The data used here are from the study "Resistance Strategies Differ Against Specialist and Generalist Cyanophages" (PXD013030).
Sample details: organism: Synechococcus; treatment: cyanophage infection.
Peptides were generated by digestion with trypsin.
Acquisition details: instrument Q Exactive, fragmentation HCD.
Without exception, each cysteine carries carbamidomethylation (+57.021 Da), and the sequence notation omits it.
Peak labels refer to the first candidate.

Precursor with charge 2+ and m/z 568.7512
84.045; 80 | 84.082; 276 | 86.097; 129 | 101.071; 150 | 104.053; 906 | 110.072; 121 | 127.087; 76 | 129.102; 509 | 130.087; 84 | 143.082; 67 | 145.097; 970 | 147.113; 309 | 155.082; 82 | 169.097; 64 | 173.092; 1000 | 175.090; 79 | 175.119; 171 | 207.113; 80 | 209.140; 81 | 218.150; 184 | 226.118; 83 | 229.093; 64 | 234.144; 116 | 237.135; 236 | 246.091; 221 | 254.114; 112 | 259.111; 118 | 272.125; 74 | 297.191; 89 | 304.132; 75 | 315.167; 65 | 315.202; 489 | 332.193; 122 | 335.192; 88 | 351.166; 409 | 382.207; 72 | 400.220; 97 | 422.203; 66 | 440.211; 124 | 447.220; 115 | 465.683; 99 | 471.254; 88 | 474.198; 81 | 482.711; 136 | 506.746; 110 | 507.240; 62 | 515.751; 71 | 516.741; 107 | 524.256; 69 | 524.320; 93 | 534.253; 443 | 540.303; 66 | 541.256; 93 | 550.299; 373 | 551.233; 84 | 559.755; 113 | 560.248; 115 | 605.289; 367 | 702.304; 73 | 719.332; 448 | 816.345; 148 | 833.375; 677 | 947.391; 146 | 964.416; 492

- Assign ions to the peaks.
  immonium K-NH3 = 84.08, immonium M = 104.05, y1-H2O = 129.10, y1-NH3 = 130.09, a2 = 145.10, y1 = 147.11, b2-H2O = 155.08, b2 = 173.09, y2 = 218.15, int. NN = 229.09, int. MN = 246.09, b3 = 304.13, y3-NH3 = 315.17, y3 = 332.19, y7-H2O++ = 351.17, y4 = 447.22, y9-NH3++ = 474.20, y9++ = 482.71, y5 = 534.25, y6 = 605.29, y7-NH3 = 702.30, y7 = 719.33, y8-NH3 = 816.35, y8 = 833.38, y9-NH3 = 947.39, y9 = 964.42

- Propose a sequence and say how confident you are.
  TAMNNASDNAK (prob. 99%)

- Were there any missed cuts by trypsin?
  No missed cleavages.

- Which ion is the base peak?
  The annotation at m/z 173.092 is b2, which stands for the first 2 residues (TA), charge 1+.

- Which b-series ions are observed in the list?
  b2 and b3.